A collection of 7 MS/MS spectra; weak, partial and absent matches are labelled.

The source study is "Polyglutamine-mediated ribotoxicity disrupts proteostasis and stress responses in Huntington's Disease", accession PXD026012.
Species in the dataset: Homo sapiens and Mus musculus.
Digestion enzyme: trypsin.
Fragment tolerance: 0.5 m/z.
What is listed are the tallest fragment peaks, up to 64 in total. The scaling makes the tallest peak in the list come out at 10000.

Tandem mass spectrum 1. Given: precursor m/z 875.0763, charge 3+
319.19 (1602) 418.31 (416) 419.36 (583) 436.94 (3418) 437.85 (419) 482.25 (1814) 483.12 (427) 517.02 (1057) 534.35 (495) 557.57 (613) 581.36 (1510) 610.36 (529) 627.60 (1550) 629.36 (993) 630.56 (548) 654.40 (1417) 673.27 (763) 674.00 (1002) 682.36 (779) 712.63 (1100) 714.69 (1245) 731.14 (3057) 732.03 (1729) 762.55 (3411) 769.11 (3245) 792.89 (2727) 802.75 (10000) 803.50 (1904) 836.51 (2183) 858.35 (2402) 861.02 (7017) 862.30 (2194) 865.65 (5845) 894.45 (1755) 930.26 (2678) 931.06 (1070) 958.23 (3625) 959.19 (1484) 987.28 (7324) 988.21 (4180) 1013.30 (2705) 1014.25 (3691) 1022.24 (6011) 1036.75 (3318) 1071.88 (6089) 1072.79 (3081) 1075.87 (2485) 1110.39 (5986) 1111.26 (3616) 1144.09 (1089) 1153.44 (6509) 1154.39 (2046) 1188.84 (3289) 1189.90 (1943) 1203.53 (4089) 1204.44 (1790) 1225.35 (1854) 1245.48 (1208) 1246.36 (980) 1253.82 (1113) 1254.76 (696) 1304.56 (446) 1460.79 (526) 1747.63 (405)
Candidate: [+43.0058]-GFAYVQFEDVRDAEDALHNLDR, fairly confident, 85%
Calculated monoisotopic mass: 2622.2099 Da
Peak labels:
319.19 (1602)[b3] 418.31 (416)[?] 419.36 (583)[?] 436.94 (3418)[?] 437.85 (419)[?] 482.25 (1814)[b4] 483.12 (427)[b4 isotope] 517.02 (1057)[y4] 534.35 (495)[?] 557.57 (613)[?] 581.36 (1510)[b5] 610.36 (529)[?] 627.60 (1550)[?] 629.36 (993)[?] 630.56 (548)[?] 654.40 (1417)[y5] 673.27 (763)[?] 674.00 (1002)[?] 682.36 (779)[?] 712.63 (1100)[y12++] 714.69 (1245)[y18+++] 731.14 (3057)[?] 732.03 (1729)[?] 762.55 (3411)[y13++] 769.11 (3245)[y19+++] 792.89 (2727)[y20+++] 802.75 (10000)[?] 803.50 (1904)[?] 836.51 (2183)[?] 858.35 (2402)[?] 861.02 (7017)[?] 862.30 (2194)[?] 865.65 (5845)[?] 894.45 (1755)[?] 930.26 (2678)[?] 931.06 (1070)[?] 958.23 (3625)[y16++] 959.19 (1484)[?] 987.28 (7324)[?] 988.21 (4180)[?] 1013.30 (2705)[?] 1014.25 (3691)[?] 1022.24 (6011)[y17++] 1036.75 (3318)[?] 1071.88 (6089)[y18++] 1072.79 (3081)[?] 1075.87 (2485)[?] 1110.39 (5986)[?] 1111.26 (3616)[?] 1144.09 (1089)[y19-H2O++] 1153.44 (6509)[y10 or y19++] 1154.39 (2046)[?] 1188.84 (3289)[y20++] 1189.90 (1943)[?] 1203.53 (4089)[?] 1204.44 (1790)[?] 1225.35 (1854)[b21++] 1245.48 (1208)[?] 1246.36 (980)[?] 1253.82 (1113)[?] 1254.76 (696)[?] 1304.56 (446)[?] 1460.79 (526)[?] 1747.63 (405)[?]

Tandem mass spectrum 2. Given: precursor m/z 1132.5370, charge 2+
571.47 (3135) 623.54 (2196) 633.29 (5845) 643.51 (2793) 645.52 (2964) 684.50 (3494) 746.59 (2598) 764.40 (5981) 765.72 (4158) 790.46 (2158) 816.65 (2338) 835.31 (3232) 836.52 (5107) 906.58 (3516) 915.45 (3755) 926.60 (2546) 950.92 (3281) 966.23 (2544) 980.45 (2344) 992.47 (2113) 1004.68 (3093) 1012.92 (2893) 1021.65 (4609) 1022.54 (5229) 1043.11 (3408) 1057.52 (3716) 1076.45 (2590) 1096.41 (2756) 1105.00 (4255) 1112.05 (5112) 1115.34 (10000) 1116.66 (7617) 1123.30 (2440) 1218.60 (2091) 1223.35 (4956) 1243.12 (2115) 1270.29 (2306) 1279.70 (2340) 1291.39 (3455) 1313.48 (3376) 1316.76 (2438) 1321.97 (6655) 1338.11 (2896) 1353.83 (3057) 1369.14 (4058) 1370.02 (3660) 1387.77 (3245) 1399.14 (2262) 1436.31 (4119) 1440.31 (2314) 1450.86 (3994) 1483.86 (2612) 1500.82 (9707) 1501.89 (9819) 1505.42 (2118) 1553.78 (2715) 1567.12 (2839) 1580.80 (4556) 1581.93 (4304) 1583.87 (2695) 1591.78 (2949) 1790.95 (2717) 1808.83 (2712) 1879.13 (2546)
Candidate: [+57.0215]-LASEILMQNWDAAMEDLTR, tentative, 55%; else LASE[+57.0215]ILMQNWDAAMEDLTR, doubtful, 10%
Localization is not certain.
Peak labels, assuming the first:
571.47 (3135)[b5] 623.54 (2196)[?] 633.29 (5845)[y5] 643.51 (2793)[?] 645.52 (2964)[?] 684.50 (3494)[b6] 746.59 (2598)[y6-H2O] 764.40 (5981)[y6] 765.72 (4158)[?] 790.46 (2158)[?] 816.65 (2338)[?] 835.31 (3232)[y7] 836.52 (5107)[?] 906.58 (3516)[y8] 915.45 (3755)[?] 926.60 (2546)[b8-NH3] 950.92 (3281)[?] 966.23 (2544)[?] 980.45 (2344)[?] 992.47 (2113)[?] 1004.68 (3093)[?] 1012.92 (2893)[?] 1021.65 (4609)[y9] 1022.54 (5229)[?] 1043.11 (3408)[?] 1057.52 (3716)[b9] 1076.45 (2590)[?] 1096.41 (2756)[?] 1105.00 (4255)[?] 1112.05 (5112)[?] 1115.34 (10000)[?] 1116.66 (7617)[?] 1123.30 (2440)[?] 1218.60 (2091)[?] 1223.35 (4956)[?] 1243.12 (2115)[?] 1270.29 (2306)[?] 1279.70 (2340)[?] 1291.39 (3455)[?] 1313.48 (3376)[?] 1316.76 (2438)[?] 1321.97 (6655)[y11] 1338.11 (2896)[?] 1353.83 (3057)[?] 1369.14 (4058)[?] 1370.02 (3660)[?] 1387.77 (3245)[?] 1399.14 (2262)[?] 1436.31 (4119)[?] 1440.31 (2314)[?] 1450.86 (3994)[?] 1483.86 (2612)[b13-NH3] 1500.82 (9707)[b13] 1501.89 (9819)[b13 isotope] 1505.42 (2118)[?] 1553.78 (2715)[?] 1567.12 (2839)[?] 1580.80 (4556)[y13] 1581.93 (4304)[y13 isotope] 1583.87 (2695)[?] 1591.78 (2949)[?] 1790.95 (2717)[?] 1808.83 (2712)[?] 1879.13 (2546)[?]

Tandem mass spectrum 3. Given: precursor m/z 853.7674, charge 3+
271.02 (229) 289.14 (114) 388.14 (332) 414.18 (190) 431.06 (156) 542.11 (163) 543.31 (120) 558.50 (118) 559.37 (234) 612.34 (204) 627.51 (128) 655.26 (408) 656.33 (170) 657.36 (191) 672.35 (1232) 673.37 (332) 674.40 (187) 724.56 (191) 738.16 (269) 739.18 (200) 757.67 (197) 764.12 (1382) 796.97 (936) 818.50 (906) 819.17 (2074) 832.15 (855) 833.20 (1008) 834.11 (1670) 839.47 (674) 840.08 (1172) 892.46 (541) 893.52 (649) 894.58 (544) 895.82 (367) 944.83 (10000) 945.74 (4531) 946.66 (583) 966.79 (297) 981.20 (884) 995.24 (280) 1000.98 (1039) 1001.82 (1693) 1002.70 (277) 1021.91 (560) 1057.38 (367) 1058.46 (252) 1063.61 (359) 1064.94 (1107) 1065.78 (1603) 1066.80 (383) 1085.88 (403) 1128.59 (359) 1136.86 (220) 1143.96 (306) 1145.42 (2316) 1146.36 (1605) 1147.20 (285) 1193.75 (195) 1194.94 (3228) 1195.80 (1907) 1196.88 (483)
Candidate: [+43.0058]-QVC[+57.0215]QLPGLFSYAQHIASIDGRR, doubtful, 35%
Peak labels:
271.02 (229)[b2] 289.14 (114)[?] 388.14 (332)[?] 414.18 (190)[?] 431.06 (156)[?] 542.11 (163)[?] 543.31 (120)[?] 558.50 (118)[?] 559.37 (234)[b4] 612.34 (204)[y11++] 627.51 (128)[?] 655.26 (408)[b5-NH3] 656.33 (170)[b5-NH3 isotope] 657.36 (191)[?] 672.35 (1232)[b5] 673.37 (332)[b5 isotope] 674.40 (187)[?] 724.56 (191)[?] 738.16 (269)[?] 739.18 (200)[?] 757.67 (197)[?] 764.12 (1382)[y20+++] 796.97 (936)[y21+++] 818.50 (906)[?] 819.17 (2074)[?] 832.15 (855)[?] 833.20 (1008)[?] 834.11 (1670)[?] 839.47 (674)[?] 840.08 (1172)[?] 892.46 (541)[?] 893.52 (649)[b15++] 894.58 (544)[?] 895.82 (367)[?] 944.83 (10000)[y17++] 945.74 (4531)[?] 946.66 (583)[?] 966.79 (297)[?] 981.20 (884)[?] 995.24 (280)[?] 1000.98 (1039)[y18++] 1001.82 (1693)[?] 1002.70 (277)[?] 1021.91 (560)[?] 1057.38 (367)[?] 1058.46 (252)[?] 1063.61 (359)[?] 1064.94 (1107)[y19++] 1065.78 (1603)[?] 1066.80 (383)[?] 1085.88 (403)[?] 1128.59 (359)[?] 1136.86 (220)[?] 1143.96 (306)[?] 1145.42 (2316)[y20++] 1146.36 (1605)[?] 1147.20 (285)[?] 1193.75 (195)[?] 1194.94 (3228)[y21++] 1195.80 (1907)[?] 1196.88 (483)[?]

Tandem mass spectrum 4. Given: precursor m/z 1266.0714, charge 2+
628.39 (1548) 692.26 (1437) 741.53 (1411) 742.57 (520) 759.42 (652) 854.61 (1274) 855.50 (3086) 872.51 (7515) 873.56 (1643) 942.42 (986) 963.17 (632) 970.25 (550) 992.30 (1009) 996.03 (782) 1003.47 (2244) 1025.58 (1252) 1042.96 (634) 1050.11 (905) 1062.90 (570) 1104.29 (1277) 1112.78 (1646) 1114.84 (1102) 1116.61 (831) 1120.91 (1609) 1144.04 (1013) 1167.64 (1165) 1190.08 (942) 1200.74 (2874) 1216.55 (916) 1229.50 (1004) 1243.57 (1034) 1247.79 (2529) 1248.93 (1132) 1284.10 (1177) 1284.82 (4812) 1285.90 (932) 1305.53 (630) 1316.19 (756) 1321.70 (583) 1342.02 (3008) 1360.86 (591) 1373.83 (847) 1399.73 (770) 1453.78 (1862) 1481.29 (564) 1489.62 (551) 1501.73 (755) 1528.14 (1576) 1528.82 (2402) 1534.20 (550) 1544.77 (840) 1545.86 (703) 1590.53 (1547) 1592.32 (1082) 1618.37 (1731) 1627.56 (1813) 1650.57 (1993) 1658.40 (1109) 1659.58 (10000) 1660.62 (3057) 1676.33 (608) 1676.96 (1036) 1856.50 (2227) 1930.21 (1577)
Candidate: [+43.0058]-DIEQYYSTQIDEMPMNVADLI, tentative, 40%
Peak labels:
628.39 (1548)[?] 692.26 (1437)[b5] 741.53 (1411)[?] 742.57 (520)[?] 759.42 (652)[?] 854.61 (1274)[y8-H2O] 855.50 (3086)[b6] 872.51 (7515)[y8] 873.56 (1643)[y8 isotope] 942.42 (986)[b7] 963.17 (632)[?] 970.25 (550)[?] 992.30 (1009)[?] 996.03 (782)[?] 1003.47 (2244)[y9] 1025.58 (1252)[b8-H2O] 1042.96 (634)[?] 1050.11 (905)[?] 1062.90 (570)[?] 1104.29 (1277)[?] 1112.78 (1646)[?] 1114.84 (1102)[?] 1116.61 (831)[?] 1120.91 (1609)[?] 1144.04 (1013)[?] 1167.64 (1165)[?] 1190.08 (942)[?] 1200.74 (2874)[?] 1216.55 (916)[?] 1229.50 (1004)[?] 1243.57 (1034)[?] 1247.79 (2529)[y11] 1248.93 (1132)[y11 isotope] 1284.10 (1177)[?] 1284.82 (4812)[b10] 1285.90 (932)[b10 isotope] 1305.53 (630)[?] 1316.19 (756)[?] 1321.70 (583)[?] 1342.02 (3008)[?] 1360.86 (591)[y12] 1373.83 (847)[?] 1399.73 (770)[b11] 1453.78 (1862)[?] 1481.29 (564)[?] 1489.62 (551)[?] 1501.73 (755)[?] 1528.14 (1576)[?] 1528.82 (2402)[b12] 1534.20 (550)[?] 1544.77 (840)[?] 1545.86 (703)[?] 1590.53 (1547)[?] 1592.32 (1082)[?] 1618.37 (1731)[?] 1627.56 (1813)[?] 1650.57 (1993)[?] 1658.40 (1109)[?] 1659.58 (10000)[b13] 1660.62 (3057)[b13 isotope] 1676.33 (608)[?] 1676.96 (1036)[y15] 1856.50 (2227)[?] 1930.21 (1577)[?]

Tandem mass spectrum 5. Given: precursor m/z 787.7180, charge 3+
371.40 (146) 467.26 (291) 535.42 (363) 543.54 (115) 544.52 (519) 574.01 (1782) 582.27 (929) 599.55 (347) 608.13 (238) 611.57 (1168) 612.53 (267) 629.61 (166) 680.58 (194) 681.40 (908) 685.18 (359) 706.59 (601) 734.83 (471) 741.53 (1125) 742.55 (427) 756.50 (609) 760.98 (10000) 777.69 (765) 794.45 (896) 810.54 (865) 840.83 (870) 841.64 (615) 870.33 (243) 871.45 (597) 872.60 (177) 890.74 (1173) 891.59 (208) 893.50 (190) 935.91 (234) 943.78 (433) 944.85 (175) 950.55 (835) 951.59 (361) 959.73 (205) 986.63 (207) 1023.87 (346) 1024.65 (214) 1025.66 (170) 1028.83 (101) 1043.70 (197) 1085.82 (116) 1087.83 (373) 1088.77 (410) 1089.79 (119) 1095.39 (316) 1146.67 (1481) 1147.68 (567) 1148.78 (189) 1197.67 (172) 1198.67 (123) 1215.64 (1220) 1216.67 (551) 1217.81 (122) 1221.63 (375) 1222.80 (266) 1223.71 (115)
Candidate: [+43.0058]-ELKESLQDTQPVGVLVDC[+57.0215]C[+57.0215]K, leaning, 65%; else ELK[+43.0058]ESLQDTQPVGVLVDC[+57.0215]C[+57.0215]K, doubtful, 15%
Localization is not certain.
Peak labels, assuming the first:
371.40 (146)[?] 467.26 (291)[y3] 535.42 (363)[?] 543.54 (115)[?] 544.52 (519)[b9++] 574.01 (1782)[y10++] 582.27 (929)[y4] 599.55 (347)[?] 608.13 (238)[?] 611.57 (1168)[?] 612.53 (267)[?] 629.61 (166)[?] 680.58 (194)[?] 681.40 (908)[y5] 685.18 (359)[?] 706.59 (601)[b12++] 734.83 (471)[?] 741.53 (1125)[?] 742.55 (427)[?] 756.50 (609)[?] 760.98 (10000)[?] 777.69 (765)[?] 794.45 (896)[y6] 810.54 (865)[?] 840.83 (870)[b15++] 841.64 (615)[?] 870.33 (243)[?] 871.45 (597)[b7] 872.60 (177)[b7 isotope] 890.74 (1173)[b16++] 891.59 (208)[?] 893.50 (190)[?] 935.91 (234)[?] 943.78 (433)[?] 944.85 (175)[?] 950.55 (835)[y8] 951.59 (361)[y8 isotope] 959.73 (205)[?] 986.63 (207)[b8] 1023.87 (346)[?] 1024.65 (214)[?] 1025.66 (170)[?] 1028.83 (101)[?] 1043.70 (197)[?] 1085.82 (116)[?] 1087.83 (373)[?] 1088.77 (410)[?] 1089.79 (119)[?] 1095.39 (316)[?] 1146.67 (1481)[y10] 1147.68 (567)[y10 isotope] 1148.78 (189)[?] 1197.67 (172)[?] 1198.67 (123)[?] 1215.64 (1220)[b10] 1216.67 (551)[b10 isotope] 1217.81 (122)[?] 1221.63 (375)[?] 1222.80 (266)[?] 1223.71 (115)[?]

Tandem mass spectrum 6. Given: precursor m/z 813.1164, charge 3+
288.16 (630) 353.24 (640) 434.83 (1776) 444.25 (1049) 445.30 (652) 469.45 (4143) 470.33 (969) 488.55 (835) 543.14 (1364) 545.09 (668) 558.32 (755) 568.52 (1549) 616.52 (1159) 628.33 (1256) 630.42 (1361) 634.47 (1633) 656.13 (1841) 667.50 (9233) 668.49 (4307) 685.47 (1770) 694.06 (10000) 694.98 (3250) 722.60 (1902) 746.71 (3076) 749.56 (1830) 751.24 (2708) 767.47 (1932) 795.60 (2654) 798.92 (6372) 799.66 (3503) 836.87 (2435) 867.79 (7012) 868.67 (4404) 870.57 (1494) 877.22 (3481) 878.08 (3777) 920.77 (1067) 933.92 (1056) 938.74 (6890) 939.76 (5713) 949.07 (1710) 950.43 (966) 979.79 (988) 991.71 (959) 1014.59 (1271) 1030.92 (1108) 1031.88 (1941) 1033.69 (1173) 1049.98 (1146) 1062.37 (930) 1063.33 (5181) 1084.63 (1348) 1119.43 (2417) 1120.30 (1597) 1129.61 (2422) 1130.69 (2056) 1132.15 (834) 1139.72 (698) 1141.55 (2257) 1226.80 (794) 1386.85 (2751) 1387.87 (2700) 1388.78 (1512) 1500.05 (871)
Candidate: [+43.0058]-LDGDVLMKDVQEIATVVVPKPK, fairly confident, 85%
Calculated monoisotopic mass: 2436.3298 Da
Peak labels:
288.16 (630)[?] 353.24 (640)[?] 434.83 (1776)[?] 444.25 (1049)[b4] 445.30 (652)[?] 469.45 (4143)[y4] 470.33 (969)[y4 isotope] 488.55 (835)[?] 543.14 (1364)[?] 545.09 (668)[?] 558.32 (755)[?] 568.52 (1549)[y5] 616.52 (1159)[?] 628.33 (1256)[?] 630.42 (1361)[?] 634.47 (1633)[?] 656.13 (1841)[?] 667.50 (9233)[y6] 668.49 (4307)[y6 isotope] 685.47 (1770)[?] 694.06 (10000)[b12++] 694.98 (3250)[?] 722.60 (1902)[?] 746.71 (3076)[?] 749.56 (1830)[y7-NH3] 751.24 (2708)[?] 767.47 (1932)[?] 795.60 (2654)[?] 798.92 (6372)[?] 799.66 (3503)[?] 836.87 (2435)[b15++] 867.79 (7012)[y8] 868.67 (4404)[y8 isotope] 870.57 (1494)[?] 877.22 (3481)[b16-H2O++] 878.08 (3777)[?] 920.77 (1067)[y9-H2O] 933.92 (1056)[?] 938.74 (6890)[y9] 939.76 (5713)[?] 949.07 (1710)[?] 950.43 (966)[?] 979.79 (988)[?] 991.71 (959)[?] 1014.59 (1271)[?] 1030.92 (1108)[?] 1031.88 (1941)[?] 1033.69 (1173)[b19++] 1049.98 (1146)[?] 1062.37 (930)[?] 1063.33 (5181)[?] 1084.63 (1348)[?] 1119.43 (2417)[?] 1120.30 (1597)[?] 1129.61 (2422)[b10] 1130.69 (2056)[b10 isotope] 1132.15 (834)[?] 1139.72 (698)[?] 1141.55 (2257)[y21++] 1226.80 (794)[?] 1386.85 (2751)[b12] 1387.87 (2700)[b12 isotope] 1388.78 (1512)[?] 1500.05 (871)[b13]

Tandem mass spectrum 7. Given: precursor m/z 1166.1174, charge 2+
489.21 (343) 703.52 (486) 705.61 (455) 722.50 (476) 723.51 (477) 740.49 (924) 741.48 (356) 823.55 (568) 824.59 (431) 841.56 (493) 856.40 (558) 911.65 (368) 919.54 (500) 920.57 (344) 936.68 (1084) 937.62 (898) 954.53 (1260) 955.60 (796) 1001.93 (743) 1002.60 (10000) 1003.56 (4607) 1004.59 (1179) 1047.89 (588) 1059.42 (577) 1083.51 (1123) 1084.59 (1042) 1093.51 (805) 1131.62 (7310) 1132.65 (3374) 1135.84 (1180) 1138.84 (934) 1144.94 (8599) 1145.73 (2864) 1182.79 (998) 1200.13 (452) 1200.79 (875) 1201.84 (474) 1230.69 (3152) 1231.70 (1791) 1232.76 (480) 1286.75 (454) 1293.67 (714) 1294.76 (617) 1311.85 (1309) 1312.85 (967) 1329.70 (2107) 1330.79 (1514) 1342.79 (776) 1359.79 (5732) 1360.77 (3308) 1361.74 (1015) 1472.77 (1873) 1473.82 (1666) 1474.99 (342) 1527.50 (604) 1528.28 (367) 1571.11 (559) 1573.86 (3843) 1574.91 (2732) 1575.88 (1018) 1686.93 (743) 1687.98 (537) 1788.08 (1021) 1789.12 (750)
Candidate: TLTGK[+43.0058]TITLEVEPSDTIENVK, fairly confident, 85%
Calculated monoisotopic mass: 2330.2217 Da
Peak labels:
489.21 (343)[y4] 703.52 (486)[y6] 705.61 (455)[?] 722.50 (476)[?] 723.51 (477)[?] 740.49 (924)[b7-H2O] 741.48 (356)[?] 823.55 (568)[?] 824.59 (431)[?] 841.56 (493)[b8-H2O] 856.40 (558)[?] 911.65 (368)[?] 919.54 (500)[?] 920.57 (344)[?] 936.68 (1084)[?] 937.62 (898)[?] 954.53 (1260)[b9-H2O] 955.60 (796)[?] 1001.93 (743)[?] 1002.60 (10000)[y9] 1003.56 (4607)[y9 isotope] 1004.59 (1179)[?] 1047.89 (588)[?] 1059.42 (577)[?] 1083.51 (1123)[?] 1084.59 (1042)[?] 1093.51 (805)[?] 1131.62 (7310)[y10] 1132.65 (3374)[y10 isotope] 1135.84 (1180)[?] 1138.84 (934)[?] 1144.94 (8599)[?] 1145.73 (2864)[?] 1182.79 (998)[b11-H2O] 1200.13 (452)[?] 1200.79 (875)[b11] 1201.84 (474)[b11 isotope] 1230.69 (3152)[y11] 1231.70 (1791)[y11 isotope] 1232.76 (480)[?] 1286.75 (454)[?] 1293.67 (714)[?] 1294.76 (617)[?] 1311.85 (1309)[b12-H2O] 1312.85 (967)[b12-H2O isotope] 1329.70 (2107)[b12] 1330.79 (1514)[b12 isotope] 1342.79 (776)[y12-NH3] 1359.79 (5732)[y12] 1360.77 (3308)[y12 isotope] 1361.74 (1015)[?] 1472.77 (1873)[y13] 1473.82 (1666)[y13 isotope] 1474.99 (342)[?] 1527.50 (604)[?] 1528.28 (367)[?] 1571.11 (559)[?] 1573.86 (3843)[y14] 1574.91 (2732)[y14 isotope] 1575.88 (1018)[?] 1686.93 (743)[y15] 1687.98 (537)[y15 isotope] 1788.08 (1021)[y16] 1789.12 (750)[y16 isotope]